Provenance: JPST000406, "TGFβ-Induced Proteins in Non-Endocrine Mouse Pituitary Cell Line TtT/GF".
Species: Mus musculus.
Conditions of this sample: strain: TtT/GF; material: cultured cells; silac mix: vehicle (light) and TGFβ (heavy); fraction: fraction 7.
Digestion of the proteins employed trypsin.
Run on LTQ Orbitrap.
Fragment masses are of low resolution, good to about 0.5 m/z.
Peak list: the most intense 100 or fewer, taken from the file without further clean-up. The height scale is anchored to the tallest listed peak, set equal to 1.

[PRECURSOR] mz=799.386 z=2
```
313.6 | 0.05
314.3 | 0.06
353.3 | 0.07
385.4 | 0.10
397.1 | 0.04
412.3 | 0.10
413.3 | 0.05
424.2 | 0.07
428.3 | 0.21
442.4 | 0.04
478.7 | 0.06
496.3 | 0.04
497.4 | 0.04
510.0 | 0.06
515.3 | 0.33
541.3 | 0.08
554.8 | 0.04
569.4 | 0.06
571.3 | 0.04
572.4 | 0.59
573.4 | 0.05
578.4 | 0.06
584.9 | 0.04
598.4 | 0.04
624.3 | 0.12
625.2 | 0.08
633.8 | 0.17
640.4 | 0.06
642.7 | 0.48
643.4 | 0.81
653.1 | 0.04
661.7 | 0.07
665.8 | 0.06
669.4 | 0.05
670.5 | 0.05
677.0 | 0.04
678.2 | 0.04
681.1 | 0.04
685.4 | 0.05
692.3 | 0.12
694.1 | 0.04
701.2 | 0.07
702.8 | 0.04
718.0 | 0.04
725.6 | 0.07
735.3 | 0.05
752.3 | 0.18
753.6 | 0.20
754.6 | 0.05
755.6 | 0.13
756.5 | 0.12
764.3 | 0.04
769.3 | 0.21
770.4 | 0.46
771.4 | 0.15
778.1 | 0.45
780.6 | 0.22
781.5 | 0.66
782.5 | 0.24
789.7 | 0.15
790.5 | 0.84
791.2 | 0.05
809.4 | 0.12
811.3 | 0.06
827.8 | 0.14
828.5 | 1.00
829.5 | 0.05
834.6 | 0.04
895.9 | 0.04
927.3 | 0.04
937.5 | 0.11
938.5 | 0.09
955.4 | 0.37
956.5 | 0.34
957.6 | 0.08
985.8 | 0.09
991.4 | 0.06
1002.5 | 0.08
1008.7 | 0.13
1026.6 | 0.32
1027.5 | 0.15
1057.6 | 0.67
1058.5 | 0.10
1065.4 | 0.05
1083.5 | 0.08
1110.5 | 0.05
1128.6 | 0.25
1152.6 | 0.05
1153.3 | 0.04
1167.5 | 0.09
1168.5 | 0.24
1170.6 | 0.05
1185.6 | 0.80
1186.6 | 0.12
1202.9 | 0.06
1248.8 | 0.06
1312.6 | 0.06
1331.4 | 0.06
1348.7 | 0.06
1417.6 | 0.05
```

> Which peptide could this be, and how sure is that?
{"VDVVGATQGQAGSC(+57.02)SR(+6.02)": "almost certain"}

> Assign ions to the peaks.
828.5	y8
790.5	parent-18^2+
643.4	y6
1185.6	y12
1057.6	y10
572.4	y5
770.4	b8
955.4	b10
956.5	y9
515.3	y4
1026.6	b11
1128.6	y11
1168.5	y12-17
428.3	y3
633.8	y13-18^2+
1027.5	b11 13C
771.4	y7
1008.7	b11-18
1186.6	y12 13C
624.3	b7-18
692.3	y14^2+
937.5	b10-18
385.4	a4
1058.5	y10 13C
1167.5	y12-18
1083.5	b12
541.3	b6
957.6	y9 13C
314.3	b3
811.3	y8-17
1312.6	b14-18
1152.6	b13-18
1170.6	b13
573.4	y5 13C
413.3	b4
829.5	y8 13C
497.4	y4-18
442.4	a5

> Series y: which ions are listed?
y3, y4, y5, y6, y7, y8, y9, y10, y11, y12 and y14.